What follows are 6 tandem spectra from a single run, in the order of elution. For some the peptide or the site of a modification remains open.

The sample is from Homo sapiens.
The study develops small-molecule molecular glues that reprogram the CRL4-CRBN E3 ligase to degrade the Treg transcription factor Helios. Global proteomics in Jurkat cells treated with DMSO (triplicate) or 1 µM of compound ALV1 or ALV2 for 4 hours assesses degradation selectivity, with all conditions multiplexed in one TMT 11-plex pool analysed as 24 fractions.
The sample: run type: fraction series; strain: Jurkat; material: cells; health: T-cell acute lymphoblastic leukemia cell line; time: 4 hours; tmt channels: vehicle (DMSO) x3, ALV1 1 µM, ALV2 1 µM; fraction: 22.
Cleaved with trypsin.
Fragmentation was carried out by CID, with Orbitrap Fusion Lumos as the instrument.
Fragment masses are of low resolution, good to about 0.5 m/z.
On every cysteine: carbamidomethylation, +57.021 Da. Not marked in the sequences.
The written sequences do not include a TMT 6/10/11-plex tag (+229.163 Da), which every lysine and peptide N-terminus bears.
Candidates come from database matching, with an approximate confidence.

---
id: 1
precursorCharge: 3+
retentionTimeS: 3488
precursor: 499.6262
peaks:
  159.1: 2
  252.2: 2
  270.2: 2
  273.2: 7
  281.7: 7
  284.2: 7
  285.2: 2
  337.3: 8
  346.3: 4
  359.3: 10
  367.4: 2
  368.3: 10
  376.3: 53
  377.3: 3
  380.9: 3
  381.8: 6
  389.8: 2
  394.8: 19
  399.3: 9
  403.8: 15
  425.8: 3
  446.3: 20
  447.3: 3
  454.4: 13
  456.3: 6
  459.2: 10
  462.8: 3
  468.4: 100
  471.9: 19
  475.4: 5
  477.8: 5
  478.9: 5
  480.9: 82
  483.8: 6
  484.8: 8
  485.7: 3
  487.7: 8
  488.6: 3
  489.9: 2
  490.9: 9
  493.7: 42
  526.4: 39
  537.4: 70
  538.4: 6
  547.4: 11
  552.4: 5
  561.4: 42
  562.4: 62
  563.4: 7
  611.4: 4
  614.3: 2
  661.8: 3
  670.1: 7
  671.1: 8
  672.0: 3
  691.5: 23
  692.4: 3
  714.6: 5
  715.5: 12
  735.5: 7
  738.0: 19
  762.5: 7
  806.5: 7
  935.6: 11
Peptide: HGIPTAQ[+0.9840]WK
Posterior probability: 0.99
What each peak is: 159.1 (W immonium), 281.7 (y2++), 359.3 (y1-NH3 or b5-H2O++), 367.4 (b1), 368.3 (b5++), 376.3 (y1), 377.3 (y1 iso1), 381.8 (y4++), 394.8 (b6-H2O++), 403.8 (b6++), 468.4 (b7++), 471.9 (y6-H2O++), 480.9 (y6++), 493.7 (parent-H2O+++), 537.4 (b3 or y7++), 561.4 (b8++), 562.4 (y2), 563.4 (y2 iso1), 691.5 (y3), 692.4 (y3 iso1), 735.5 (b5), 762.5 (y4), 806.5 (b6), 935.6 (b7)

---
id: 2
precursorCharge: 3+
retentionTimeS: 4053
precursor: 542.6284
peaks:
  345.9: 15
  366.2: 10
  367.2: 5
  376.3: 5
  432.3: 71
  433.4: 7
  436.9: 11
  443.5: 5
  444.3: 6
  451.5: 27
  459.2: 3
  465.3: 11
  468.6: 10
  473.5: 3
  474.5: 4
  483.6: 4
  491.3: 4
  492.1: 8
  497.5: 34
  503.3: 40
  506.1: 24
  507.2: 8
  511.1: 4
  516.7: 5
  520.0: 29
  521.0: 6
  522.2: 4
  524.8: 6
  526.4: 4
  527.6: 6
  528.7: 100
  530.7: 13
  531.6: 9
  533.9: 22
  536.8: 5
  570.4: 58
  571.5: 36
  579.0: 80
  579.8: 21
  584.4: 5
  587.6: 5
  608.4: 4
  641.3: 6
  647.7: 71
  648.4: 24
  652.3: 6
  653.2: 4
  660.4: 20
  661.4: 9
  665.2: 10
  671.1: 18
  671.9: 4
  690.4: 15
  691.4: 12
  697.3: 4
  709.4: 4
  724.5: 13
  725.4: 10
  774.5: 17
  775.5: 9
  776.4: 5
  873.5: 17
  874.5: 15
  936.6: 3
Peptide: unknown

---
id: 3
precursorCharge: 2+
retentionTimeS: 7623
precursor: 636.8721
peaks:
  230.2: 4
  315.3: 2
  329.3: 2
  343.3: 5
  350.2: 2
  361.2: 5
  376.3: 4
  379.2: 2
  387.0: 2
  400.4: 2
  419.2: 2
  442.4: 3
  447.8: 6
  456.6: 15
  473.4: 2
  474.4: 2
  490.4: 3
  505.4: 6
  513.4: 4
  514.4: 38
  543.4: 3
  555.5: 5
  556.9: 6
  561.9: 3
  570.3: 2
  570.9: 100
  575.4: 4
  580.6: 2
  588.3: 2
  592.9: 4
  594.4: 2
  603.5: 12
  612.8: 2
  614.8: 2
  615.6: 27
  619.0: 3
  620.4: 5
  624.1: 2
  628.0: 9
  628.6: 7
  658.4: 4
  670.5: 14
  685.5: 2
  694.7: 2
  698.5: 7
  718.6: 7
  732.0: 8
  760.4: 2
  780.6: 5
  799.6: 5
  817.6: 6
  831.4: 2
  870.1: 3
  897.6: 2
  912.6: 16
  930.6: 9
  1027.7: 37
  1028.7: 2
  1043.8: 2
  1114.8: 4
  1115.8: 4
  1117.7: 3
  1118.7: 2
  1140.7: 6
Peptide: VLAGQTLDIN
Posterior probability: 0.99
What each peak is: 329.3 (b1), 361.2 (y3), 442.4 (b2), 474.4 (y4), 513.4 (b3), 575.4 (y5), 628.0 (parent-H2O++), 670.5 (a5), 685.5 (y6-H2O), 698.5 (b5), 760.4 (y7), 799.6 (b6), 831.4 (y8), 912.6 (b7), 1027.7 (b8), 1028.7 (b8 iso1), 1140.7 (b9)

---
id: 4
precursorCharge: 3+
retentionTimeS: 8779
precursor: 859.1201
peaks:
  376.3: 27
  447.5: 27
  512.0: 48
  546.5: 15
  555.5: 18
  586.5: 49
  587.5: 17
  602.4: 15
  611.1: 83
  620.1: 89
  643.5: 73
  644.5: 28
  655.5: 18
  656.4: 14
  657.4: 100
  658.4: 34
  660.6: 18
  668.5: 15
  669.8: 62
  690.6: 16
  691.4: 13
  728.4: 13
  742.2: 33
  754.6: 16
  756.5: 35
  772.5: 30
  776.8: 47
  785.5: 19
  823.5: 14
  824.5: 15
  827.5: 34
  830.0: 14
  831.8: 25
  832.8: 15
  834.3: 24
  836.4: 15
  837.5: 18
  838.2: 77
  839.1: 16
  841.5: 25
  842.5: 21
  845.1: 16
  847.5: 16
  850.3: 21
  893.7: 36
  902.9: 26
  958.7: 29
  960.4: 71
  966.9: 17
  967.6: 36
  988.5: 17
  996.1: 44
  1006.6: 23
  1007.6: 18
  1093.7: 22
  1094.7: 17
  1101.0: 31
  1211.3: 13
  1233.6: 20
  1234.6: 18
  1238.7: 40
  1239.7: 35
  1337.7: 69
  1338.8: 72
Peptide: GAALDVHESEPFSFSQ[+0.9840]GPLK
Posterior probability: 0.98
What each peak is: 376.3 (y1), 447.5 (b7++), 512.0 (b8++), 555.5 (b9++), 586.5 (y3), 587.5 (y3 iso1), 620.1 (b10++), 643.5 (y4), 644.5 (y4 iso1), 657.4 (b5), 658.4 (b5 iso1), 660.6 (y10-H2O++), 668.5 (b11++), 669.8 (y10++), 742.2 (b12++), 754.6 (y5-H2O), 756.5 (b6), 772.5 (y5), 785.5 (b13++), 841.5 (y6-H2O), 893.7 (b15-H2O++ or b7), 960.4 (y15++), 966.9 (b16++), 1006.6 (y7), 1007.6 (y7 iso1), 1093.7 (y8), 1094.7 (y8 iso1), 1238.7 (b10), 1239.7 (b10 iso1), 1337.7 (y10), 1338.8 (y10 iso1)

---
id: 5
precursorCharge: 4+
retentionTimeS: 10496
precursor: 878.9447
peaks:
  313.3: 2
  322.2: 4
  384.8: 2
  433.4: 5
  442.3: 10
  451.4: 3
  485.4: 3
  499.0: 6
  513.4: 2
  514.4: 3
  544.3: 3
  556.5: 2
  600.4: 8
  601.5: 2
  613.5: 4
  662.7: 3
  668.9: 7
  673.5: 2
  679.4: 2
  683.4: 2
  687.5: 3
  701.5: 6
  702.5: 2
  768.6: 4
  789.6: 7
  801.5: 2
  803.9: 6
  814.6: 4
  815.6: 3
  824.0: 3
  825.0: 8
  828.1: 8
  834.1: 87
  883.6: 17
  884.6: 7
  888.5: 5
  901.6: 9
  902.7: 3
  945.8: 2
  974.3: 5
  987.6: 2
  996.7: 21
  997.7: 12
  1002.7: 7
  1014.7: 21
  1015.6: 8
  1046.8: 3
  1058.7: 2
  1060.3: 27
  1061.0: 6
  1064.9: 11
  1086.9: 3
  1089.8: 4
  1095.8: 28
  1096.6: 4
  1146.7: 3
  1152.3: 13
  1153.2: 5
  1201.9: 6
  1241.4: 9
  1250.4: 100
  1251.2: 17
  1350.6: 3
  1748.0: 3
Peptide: AIADTLSIPVIANGGSHDHIQ[+0.9840]QYSDIEDFR
Posterior probability: 0.25
Other possibilities: AIADTLSIPVIANGGSHDHIQQ[+0.9840]YSDIEDFR (0.20); AIADTLSIPVIAN[+0.9840]GGSHDHIQQYSDIEDFR (0.15)
What each peak is (first sequence): 322.2 (y2), 485.4 (b3), 600.4 (b4), 601.5 (b4 iso1), 673.5 (a5), 679.4 (y5), 683.4 (b5-H2O), 701.5 (b5), 702.5 (b5 iso1), 814.6 (b6), 834.1 (y22+++ or y13++), 883.6 (b7-H2O), 884.6 (b7-H2O iso1), 901.6 (b7), 996.7 (b8-H2O), 997.7 (b8-H2O iso1), 1014.7 (b8), 1015.6 (b8 iso1), 1060.3 (y18++), 1064.9 (b28+++), 1095.8 (y19++), 1152.3 (y20++), 1201.9 (y21++), 1241.4 (y22-H2O++ or y22-NH3++), 1250.4 (y22++)

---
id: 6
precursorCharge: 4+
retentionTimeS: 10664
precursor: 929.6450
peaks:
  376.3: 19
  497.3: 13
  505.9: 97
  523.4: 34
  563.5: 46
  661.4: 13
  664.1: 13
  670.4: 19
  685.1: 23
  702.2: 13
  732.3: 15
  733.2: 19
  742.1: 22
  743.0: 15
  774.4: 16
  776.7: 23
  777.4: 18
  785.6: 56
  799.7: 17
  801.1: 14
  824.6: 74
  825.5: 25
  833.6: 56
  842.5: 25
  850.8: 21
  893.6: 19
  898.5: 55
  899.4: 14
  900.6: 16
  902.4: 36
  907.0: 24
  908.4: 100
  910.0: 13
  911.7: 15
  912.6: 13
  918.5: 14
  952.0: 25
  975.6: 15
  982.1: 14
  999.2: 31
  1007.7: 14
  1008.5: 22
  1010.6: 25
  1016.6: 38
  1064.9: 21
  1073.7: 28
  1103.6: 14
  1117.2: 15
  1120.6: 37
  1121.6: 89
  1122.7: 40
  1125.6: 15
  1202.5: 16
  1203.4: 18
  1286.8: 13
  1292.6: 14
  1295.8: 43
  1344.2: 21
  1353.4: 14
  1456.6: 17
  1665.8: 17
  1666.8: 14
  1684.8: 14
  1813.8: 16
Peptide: WEGGDSNSDDYDLESDMSNGWDPNEM[+15.9949]FK via the M+1 peak
Posterior probability: 0.99
What each peak is: 376.3 (y1), 505.9 (y6++), 523.4 (y2), 563.5 (y7++), 670.4 (y3), 685.1 (y9++), 742.1 (y10++), 774.4 (b5), 785.6 (y11++), 850.8 (y12++), 907.0 (b14++), 908.4 (y13++), 952.0 (y14++), 975.6 (b7), 999.2 (b16-H2O++), 1010.6 (y6), 1016.6 (y15++), 1117.2 (b18++), 1121.6 (y17-H2O++), 1125.6 (y7), 1202.5 (b20++), 1292.6 (b10), 1295.8 (b21++), 1344.2 (b22-H2O++), 1353.4 (b22++), 1665.8 (b13-H2O), 1666.8 (b13-H2O iso1)